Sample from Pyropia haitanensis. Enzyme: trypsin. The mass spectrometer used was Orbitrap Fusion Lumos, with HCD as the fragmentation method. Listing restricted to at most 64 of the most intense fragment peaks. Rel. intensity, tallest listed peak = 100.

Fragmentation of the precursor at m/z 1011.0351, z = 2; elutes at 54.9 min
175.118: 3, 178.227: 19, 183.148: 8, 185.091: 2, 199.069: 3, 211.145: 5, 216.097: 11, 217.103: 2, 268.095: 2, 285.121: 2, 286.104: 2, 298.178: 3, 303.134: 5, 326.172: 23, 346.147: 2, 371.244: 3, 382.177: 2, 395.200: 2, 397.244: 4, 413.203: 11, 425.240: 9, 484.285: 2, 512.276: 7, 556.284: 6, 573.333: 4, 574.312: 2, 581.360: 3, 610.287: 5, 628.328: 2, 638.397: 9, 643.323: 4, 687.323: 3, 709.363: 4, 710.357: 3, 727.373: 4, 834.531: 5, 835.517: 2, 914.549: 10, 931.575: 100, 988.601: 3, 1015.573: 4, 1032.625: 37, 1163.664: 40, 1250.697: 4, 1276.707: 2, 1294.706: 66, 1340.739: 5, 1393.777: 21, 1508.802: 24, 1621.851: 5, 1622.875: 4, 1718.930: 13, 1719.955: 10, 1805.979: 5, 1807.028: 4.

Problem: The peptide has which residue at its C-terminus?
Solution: Arginine, R.

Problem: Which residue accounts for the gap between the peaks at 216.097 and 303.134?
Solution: The observed gap, 87.037, agrees with the residue mass of serine (S), 87.032.

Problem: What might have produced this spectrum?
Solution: SQSPIDVMMTPPVGPLPVR
Posterior probability: 99%

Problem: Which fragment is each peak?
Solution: 931.575 = y9, 1294.706 = y12, 1163.664 = y11, 1032.625 = y10, 1508.802 = y14, 326.172 = PID internal, 1393.777 = y13, 1718.930 = y16, 413.203 = SPID internal, 216.097 = b2, 914.549 = y9-NH3, 638.397 = y6, 425.240 = PIDV internal, 183.148 = PI-CO internal, 556.284 = PIDVM internal, 834.531 = y8, 1621.851 = y15, 610.287 = b6-H2O, 211.145 = PI internal, 303.134 = b3, 1805.979 = y17, 727.373 = b7, 709.363 = b7-H2O, 573.333 = y11-H2O²⁺, 175.118 = y1, 298.178 = SPI internal, 687.323 = PIDVMM internal, 371.244 = y3, 199.069 = b2-NH3, 1276.707 = y12-H2O, 346.147 = DVM internal, 382.177 = b4-H2O, 285.121 = b3-H2O, 286.104 = b3-NH3, 217.103 = b2 iso1

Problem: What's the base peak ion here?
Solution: m/z 931.575 is y9: the last 9 residues (PPVGPLPVR), charge 1+.

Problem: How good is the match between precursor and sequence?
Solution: m/z calculated: 1011.0316. Resulting error: +3.5 ppm.

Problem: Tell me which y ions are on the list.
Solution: y1, y3, y6, y8, y9, y10, y11, y12, y13, y14, y15, y16 and y17.